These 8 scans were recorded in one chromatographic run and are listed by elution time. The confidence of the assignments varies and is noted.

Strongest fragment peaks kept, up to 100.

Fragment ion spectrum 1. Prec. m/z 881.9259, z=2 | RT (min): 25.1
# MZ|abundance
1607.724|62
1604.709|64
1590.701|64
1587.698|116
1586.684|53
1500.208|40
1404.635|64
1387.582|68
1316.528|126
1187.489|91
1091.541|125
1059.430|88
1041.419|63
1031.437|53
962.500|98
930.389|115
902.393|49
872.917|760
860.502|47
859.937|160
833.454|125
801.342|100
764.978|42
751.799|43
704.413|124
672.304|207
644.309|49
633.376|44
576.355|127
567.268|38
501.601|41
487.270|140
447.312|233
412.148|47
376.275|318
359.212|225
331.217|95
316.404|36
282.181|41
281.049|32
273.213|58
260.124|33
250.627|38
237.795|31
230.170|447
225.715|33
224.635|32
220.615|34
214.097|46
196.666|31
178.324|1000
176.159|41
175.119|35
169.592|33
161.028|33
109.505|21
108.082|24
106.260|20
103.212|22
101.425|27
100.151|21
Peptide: no confident match
Precursor neutral mass: 1761.837 Da

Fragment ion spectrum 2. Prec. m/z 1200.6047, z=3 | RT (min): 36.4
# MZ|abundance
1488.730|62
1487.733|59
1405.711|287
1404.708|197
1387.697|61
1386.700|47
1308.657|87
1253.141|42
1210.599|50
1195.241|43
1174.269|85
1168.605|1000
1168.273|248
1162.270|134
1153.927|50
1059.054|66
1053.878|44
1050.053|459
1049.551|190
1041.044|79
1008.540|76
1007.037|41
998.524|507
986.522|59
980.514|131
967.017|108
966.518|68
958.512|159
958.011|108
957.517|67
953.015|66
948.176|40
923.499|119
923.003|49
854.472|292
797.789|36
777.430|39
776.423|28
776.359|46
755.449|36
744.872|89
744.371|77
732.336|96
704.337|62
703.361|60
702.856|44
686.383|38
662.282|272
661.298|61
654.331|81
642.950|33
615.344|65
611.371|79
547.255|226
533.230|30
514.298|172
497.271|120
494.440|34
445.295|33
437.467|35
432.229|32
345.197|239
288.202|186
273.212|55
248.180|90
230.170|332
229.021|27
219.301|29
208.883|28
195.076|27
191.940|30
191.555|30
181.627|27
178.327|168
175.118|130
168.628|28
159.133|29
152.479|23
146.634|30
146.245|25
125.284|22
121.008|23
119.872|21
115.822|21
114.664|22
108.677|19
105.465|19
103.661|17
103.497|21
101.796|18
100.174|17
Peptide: [+229.1629]-NSDNAPEK[+229.1629]GNK[+229.1629]SPS[+79.9663]PPPDGSPAATPEIR isolated at M+2
Confidence in the match: 0.40
Other candidates: [+229.1629]-N[+0.9840]S[+79.9663]DNAPEK[+229.1629]GNK[+229.1629]SPSPPPDGSPAATPEIR isolated at M+1, 0.40
Precursor neutral mass: 3598.792 Da (M+2 peak)
Peak labels, assuming the first: 175.118 = y1, 230.170 = tag ion, 288.202 = y2, 497.271 = y4-NH3, 514.298 = y4, 615.344 = y5, 654.331 = y13++, 686.383 = y6, 702.856 = y14++, 703.361 = y14++ 13C, 854.472 = y8, 923.499 = y9-H2O, 980.514 = y10-H2O, 998.524 = y10, 1210.599 = y12, 1386.700 = y14-H2O, 1387.697 = y14-H2O 13C, 1404.708 = y14, 1405.711 = y14 13C

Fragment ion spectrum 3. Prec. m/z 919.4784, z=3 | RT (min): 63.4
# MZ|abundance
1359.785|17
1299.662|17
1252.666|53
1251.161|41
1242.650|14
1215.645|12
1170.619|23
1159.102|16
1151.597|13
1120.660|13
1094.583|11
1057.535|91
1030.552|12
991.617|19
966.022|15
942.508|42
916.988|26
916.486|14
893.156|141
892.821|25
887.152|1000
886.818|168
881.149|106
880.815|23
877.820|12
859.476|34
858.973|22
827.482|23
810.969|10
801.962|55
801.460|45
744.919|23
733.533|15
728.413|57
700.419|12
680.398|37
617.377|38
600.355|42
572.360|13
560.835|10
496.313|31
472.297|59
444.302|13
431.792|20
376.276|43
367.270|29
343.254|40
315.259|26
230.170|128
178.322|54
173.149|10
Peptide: [+229.1629]-LEQQVDDLEGS[+79.9663]LEQ[+0.9840]EK[+229.1629]K[+229.1629]
Confidence in the match: 0.90
Other candidates: n/a
Molecular formula: C107[13C]12H198N24[15N]3O44P
Precursor neutral mass: 2755.413 Da
Peak labels: 230.170 = tag ion, 315.259 = a1, 343.254 = b1, 367.270 = y2++, 376.276 = y1, 431.792 = y3++, 444.302 = a2, 472.297 = b2, 496.313 = y4++, 560.835 = y5++, 572.360 = a3, 600.355 = b3, 617.377 = y6++, 680.398 = y8-H3PO4++, 700.419 = a4, 728.413 = b4, 733.533 = y2, 744.919 = y9-H3PO4++, 801.460 = y10-H3PO4++, 801.962 = y10-H3PO4++ 13C, 827.482 = b5, 858.973 = y11-H3PO4++, 859.476 = y11-H3PO4++ 13C, 886.818 = parent-H3PO4+++, 916.486 = y12-H3PO4++, 916.988 = y12-H3PO4++ 13C, 942.508 = b6, 966.022 = y13-H3PO4++, 991.617 = y4, 1057.535 = b7, 1120.660 = y5, 1170.619 = b8, 1299.662 = b9, 1359.785 = y8-H3PO4

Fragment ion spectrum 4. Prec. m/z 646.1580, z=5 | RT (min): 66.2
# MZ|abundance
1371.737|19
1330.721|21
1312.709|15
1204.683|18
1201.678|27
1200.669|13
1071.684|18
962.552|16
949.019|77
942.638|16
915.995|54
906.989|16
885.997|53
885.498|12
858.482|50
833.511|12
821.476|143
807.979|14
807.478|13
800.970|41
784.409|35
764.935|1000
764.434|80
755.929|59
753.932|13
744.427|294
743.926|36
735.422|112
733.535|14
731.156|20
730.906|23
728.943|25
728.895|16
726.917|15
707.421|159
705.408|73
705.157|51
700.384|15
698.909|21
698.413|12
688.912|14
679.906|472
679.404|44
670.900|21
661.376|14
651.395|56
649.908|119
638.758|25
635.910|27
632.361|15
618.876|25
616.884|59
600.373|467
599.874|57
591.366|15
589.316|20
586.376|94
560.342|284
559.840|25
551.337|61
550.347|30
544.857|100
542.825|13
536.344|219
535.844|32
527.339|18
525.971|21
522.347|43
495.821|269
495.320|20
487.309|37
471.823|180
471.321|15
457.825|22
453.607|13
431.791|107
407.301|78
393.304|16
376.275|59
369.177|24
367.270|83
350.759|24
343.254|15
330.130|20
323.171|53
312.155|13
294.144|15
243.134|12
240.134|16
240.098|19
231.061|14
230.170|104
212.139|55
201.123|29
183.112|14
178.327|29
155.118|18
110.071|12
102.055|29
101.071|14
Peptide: [+229.1629]-IK[+229.1629]LEQ[+0.9840]QVDDLEGS[+79.9663]LEQEK[+229.1629]K[+229.1629]
Confidence in the match: 0.90
Other candidates: n/a
Molecular formula: C127[13C]16H241N28[15N]4O48P
Precursor neutral mass: 3225.754 Da
Peak labels: 101.071 = imm Q, 102.055 = imm E, 230.170 = tag ion, 231.061 = int DD, 243.134 = int LE, 330.130 = int VDD, 343.254 = b1, 350.759 = b2++, 367.270 = y2++, 376.275 = y1, 407.301 = b3++, 431.791 = y3++, 471.823 = b4++, 487.309 = y4-NH3++, 495.821 = y4++, 527.339 = b5-H2O++, 536.344 = b5++, 551.337 = y5-H2O++, 560.342 = y5++, 591.366 = b6-H2O++, 600.373 = b6++, 616.884 = y6++, 649.908 = b7++, 651.395 = y7-H3PO4++, 679.906 = y8-H3PO4++, 698.413 = b8-H2O++, 698.909 = b8-NH3++, 700.384 = y7++, 707.421 = b8++, 728.895 = y8++, 733.535 = y2, 744.427 = y9-H3PO4++, 755.929 = b9-H2O++, 764.935 = b9++, 784.409 = y9-H2O++, 800.970 = y10-H3PO4++, 821.476 = b10++, 858.482 = y11-H3PO4++, 885.997 = b11++, 915.995 = y12-H3PO4++, 942.638 = b4, 949.019 = b13-H3PO4++, 1071.684 = b5

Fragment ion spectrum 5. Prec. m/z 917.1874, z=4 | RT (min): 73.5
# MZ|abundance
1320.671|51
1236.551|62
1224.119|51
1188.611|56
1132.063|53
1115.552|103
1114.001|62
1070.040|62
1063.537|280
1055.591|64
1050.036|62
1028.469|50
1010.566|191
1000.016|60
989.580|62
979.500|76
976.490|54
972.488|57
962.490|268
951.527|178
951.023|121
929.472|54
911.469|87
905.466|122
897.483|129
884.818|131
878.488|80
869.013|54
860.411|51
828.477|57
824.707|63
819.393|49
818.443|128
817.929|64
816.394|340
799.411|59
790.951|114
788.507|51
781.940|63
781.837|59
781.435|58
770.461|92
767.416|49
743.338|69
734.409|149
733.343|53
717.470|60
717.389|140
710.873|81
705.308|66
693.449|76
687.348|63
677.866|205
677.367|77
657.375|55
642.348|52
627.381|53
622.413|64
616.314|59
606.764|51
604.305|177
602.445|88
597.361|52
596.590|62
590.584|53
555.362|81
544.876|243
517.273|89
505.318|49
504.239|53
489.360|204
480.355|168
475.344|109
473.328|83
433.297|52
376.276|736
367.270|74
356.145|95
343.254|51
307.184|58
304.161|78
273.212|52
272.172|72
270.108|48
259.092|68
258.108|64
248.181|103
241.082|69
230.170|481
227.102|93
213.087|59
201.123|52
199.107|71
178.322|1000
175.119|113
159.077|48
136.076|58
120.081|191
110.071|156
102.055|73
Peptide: [+229.1629]-ARSS[+79.9663]FDSSTAENHSLSGSLTGSLTGSTLSSASPR isolated at M+1
Confidence in the match: 0.40
Other candidates: [+229.1629]-ARS[+79.9663]SFDSSTAENHSLSGSLTGSLTGSTLSSASPR isolated at M+1, 0.30; [+229.1629]-ARSSFDS[+79.9663]STAENHSLSGSLTGSLTGSTLSSASPR isolated at M+1, 0.05
Positional isomers that this scan does not fully resolve.
Precursor neutral mass: 3664.720 Da (M+1 peak)
Peak labels, assuming the first: 102.055 = imm E, 110.071 = imm H, 120.081 = imm F, 175.119 = y1, 230.170 = tag ion, 272.172 = y2, 273.212 = a1, 307.184 = b4-H3PO4++, 517.273 = y5, 604.305 = y6, 717.389 = y7, 781.837 = b12++, 818.443 = y8, 905.466 = y9, 962.490 = y10, 1063.537 = y11, 1114.001 = b19-NH3++, 1236.551 = b22-NH3++, 1320.671 = y14

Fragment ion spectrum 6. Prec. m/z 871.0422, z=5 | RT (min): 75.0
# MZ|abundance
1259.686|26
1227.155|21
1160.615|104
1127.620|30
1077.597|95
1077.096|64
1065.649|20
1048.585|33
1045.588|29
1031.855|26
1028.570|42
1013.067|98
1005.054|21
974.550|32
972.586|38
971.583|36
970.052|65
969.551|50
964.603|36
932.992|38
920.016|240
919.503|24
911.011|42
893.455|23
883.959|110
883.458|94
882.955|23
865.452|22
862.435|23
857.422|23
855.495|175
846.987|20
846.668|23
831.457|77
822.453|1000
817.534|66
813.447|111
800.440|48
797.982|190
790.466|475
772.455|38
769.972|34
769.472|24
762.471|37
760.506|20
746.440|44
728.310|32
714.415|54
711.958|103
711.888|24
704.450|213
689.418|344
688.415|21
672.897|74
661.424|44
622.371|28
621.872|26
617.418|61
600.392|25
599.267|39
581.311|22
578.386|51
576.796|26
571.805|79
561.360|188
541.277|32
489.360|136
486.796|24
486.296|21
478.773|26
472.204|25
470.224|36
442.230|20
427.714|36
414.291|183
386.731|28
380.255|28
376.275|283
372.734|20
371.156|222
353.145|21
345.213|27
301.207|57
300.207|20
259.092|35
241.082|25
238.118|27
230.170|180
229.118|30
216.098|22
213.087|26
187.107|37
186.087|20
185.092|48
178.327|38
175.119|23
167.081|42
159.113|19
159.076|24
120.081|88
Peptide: [+229.1629]-ALFQTPSADVEEANVS[+79.9663]ETGASVEN[+0.9840]GDK[+229.1629]TFISQLK[+229.1629]
Confidence in the match: 0.90
Other candidates: n/a
Molecular formula: C178[13C]12H304N42[15N]3O68P
Precursor neutral mass: 4350.175 Da
Peak labels: 120.081 = imm F, 159.076 = int SA, 159.113 = int SV-CO, 167.081 = int PS-H2O, 185.092 = int PS, 186.087 = int AN, 187.107 = int SV, 216.098 = int SQ, 229.118 = int VE, 230.170 = tag ion, 241.082 = int EE-H2O, 259.092 = int EE, 301.207 = b1, 371.156 = int PSAD, 376.275 = y1, 414.291 = b2, 470.224 = int PSADV, 489.360 = y2, 561.360 = b3, 599.267 = int PSADVE, 600.392 = y3-NH3, 617.418 = y3, 661.424 = a4, 689.418 = b4, 704.450 = y4, 711.958 = y8++, 762.471 = a5, 769.472 = y9++, 769.972 = y9++ 13C, 772.455 = b5-H2O, 790.466 = b5, 797.982 = y10++, 817.534 = y5, 846.987 = y11-NH3++, 855.495 = y11++, 911.011 = y12-H2O++, 920.016 = y12++, 964.603 = y6, 969.551 = y13++, 970.052 = y13++ 13C, 974.550 = b7, 1013.067 = y14++, 1028.570 = b8-NH3, 1045.588 = b8, 1048.585 = y15++, 1065.649 = y7, 1077.096 = y16++, 1077.597 = y16++ 13C, 1127.620 = y17++, 1160.615 = b9, 1259.686 = b10

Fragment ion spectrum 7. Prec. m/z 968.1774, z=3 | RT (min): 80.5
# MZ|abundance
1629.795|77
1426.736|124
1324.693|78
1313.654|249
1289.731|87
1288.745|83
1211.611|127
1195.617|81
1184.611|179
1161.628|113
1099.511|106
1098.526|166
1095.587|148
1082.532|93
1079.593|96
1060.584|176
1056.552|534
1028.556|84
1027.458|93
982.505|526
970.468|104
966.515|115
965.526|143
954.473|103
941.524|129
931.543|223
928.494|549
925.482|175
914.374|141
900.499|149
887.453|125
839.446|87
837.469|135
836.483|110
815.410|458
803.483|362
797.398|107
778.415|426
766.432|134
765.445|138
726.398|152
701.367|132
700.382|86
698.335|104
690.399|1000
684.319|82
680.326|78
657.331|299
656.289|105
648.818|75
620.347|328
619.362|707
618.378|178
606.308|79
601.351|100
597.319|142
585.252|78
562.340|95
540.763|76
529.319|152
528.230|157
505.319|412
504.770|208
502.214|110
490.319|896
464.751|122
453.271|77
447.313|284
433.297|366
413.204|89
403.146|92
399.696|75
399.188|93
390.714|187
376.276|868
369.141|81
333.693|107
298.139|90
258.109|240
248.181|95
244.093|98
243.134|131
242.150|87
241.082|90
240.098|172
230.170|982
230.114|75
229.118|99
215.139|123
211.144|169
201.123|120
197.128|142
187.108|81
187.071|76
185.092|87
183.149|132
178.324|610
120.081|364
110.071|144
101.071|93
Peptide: [+229.1629]-ENK[+100.0160]NLQQEISDLTEQIAEGGK[+229.1629]
Confidence in the match: 0.90
Other candidates: n/a
Molecular formula: C117[13C]8H206N30[15N]2O46
Precursor neutral mass: 2901.510 Da
Peak labels: 101.071 = imm Q, 230.170 = tag ion, 240.098 = int AEG-H2O, 244.093 = int EGG, 258.109 = int AEG, 376.276 = y1, 399.696 = b4-NH3++, 433.297 = y2, 464.751 = b5++, 490.319 = y3, 601.351 = y4-H2O, 619.362 = y4, 648.818 = b8-NH3++, 657.331 = b8++, 690.399 = y5, 701.367 = b3, 797.398 = b4-H2O, 803.483 = y6, 815.410 = b4, 900.499 = a5, 928.494 = b5, 931.543 = y7, 1028.556 = a6, 1056.552 = b6, 1060.584 = y8, 1161.628 = y9, 1184.611 = b7, 1313.654 = b8, 1426.736 = b9

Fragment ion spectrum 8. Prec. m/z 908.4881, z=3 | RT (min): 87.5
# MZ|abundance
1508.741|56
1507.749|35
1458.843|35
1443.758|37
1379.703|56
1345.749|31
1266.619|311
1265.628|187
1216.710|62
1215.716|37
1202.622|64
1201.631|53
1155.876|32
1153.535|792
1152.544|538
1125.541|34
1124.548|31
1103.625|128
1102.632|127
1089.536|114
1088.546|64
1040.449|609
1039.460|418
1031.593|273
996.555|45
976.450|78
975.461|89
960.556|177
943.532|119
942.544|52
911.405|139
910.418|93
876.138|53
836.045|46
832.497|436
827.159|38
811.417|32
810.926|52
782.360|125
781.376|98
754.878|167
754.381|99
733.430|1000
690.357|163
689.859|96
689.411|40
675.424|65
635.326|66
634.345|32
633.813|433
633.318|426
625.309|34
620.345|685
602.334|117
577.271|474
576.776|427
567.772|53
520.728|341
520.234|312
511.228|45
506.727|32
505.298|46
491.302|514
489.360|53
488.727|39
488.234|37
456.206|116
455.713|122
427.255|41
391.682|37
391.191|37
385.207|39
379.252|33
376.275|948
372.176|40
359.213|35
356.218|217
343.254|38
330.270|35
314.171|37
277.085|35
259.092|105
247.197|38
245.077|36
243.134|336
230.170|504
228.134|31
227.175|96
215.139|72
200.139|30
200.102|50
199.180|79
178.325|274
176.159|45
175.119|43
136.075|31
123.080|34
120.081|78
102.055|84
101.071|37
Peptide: [+229.1629]-Q[+0.9840]FEM[+15.9949]EELILELAAQVLEDK[+229.1629]
Confidence in the match: 0.85
Other candidates: [+229.1629]-QFEM[+15.9949]EELILELAAQVLEDK[+229.1629] isolated at M+1, 0.05
Deamidation and a 13C precursor both add about 1 Da.
Molecular formula: C116[13C]8H201N23[15N]2O40S
Precursor neutral mass: 2722.442 Da
Peak labels, assuming the first: 101.071 = imm Q, 102.055 = imm E, 120.081 = imm F, 199.180 = int LI-CO, 200.102 = int AQ, 200.139 = int QV-CO, 215.139 = int EL-CO, 227.175 = int LI, 228.134 = int QV, 230.170 = tag ion, 243.134 = int EL, 245.077 = int ED, 259.092 = int EE, 277.085 = int EM[+15.9949], 314.171 = int ELA, 356.218 = int ELI, 359.213 = b1, 372.176 = int EEL, 376.275 = y1, 385.207 = int ELAA, 427.255 = int LELA, 491.302 = y2, 602.334 = y3-H2O, 620.345 = y3, 635.326 = b3, 733.430 = y4, 782.360 = b4, 832.497 = y5, 911.405 = b5, 942.544 = y6-H2O, 943.532 = y6-NH3, 960.556 = y6, 976.450 = b6-CH4SO, 1031.593 = y7, 1040.449 = b6, 1089.536 = b7-CH4SO, 1102.632 = y8, 1125.541 = a7, 1153.535 = b7, 1202.622 = b8-CH4SO, 1215.716 = y9, 1266.619 = b8, 1379.703 = b9, 1508.741 = b10

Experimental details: Species sampled: Mus musculus. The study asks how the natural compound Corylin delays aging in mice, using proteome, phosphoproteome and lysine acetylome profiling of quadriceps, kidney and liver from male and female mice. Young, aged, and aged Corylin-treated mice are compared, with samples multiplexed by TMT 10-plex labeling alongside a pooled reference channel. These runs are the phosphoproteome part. Recorded for this sample: strain: C57BL/6J; material: quadriceps muscle; extract: TiO2 phosphopeptide enrichment (acetyl-lysine flow-through); sex: male; mixed groups: young, aged, aged + Corylin, pooled reference. Protein cleavage by trypsin. Recorded on Orbitrap Fusion Lumos.